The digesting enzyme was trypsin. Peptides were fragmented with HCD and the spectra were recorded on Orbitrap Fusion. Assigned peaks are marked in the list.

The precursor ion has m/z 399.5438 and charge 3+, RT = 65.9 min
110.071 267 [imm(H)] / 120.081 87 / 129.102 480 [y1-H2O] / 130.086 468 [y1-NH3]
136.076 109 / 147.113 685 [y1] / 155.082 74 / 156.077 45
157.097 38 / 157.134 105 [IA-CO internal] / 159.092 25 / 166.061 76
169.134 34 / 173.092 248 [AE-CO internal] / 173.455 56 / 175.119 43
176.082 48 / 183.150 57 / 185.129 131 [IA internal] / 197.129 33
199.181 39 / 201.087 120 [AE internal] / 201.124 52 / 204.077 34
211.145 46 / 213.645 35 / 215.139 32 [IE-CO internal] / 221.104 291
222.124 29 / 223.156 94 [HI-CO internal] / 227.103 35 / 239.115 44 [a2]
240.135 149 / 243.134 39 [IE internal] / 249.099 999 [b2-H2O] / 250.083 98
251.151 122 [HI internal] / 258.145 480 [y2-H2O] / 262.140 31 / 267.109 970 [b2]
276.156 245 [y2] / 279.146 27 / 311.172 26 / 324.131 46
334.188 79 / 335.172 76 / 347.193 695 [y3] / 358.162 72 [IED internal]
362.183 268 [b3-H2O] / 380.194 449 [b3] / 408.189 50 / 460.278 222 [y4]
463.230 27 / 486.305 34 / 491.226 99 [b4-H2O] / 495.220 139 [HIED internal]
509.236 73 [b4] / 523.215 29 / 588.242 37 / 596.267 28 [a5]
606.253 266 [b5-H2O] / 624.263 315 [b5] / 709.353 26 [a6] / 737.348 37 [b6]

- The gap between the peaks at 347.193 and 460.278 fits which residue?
  The spacing of 113.085 matches leucine or isoleucine (L/I), whose residue mass is 113.084.

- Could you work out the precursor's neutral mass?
  1195.610 Da [(m/z − 1.00728) × 3].

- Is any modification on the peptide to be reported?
  No, none.

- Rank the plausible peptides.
  EHIEDLIAEK
Estimated probability: 0.99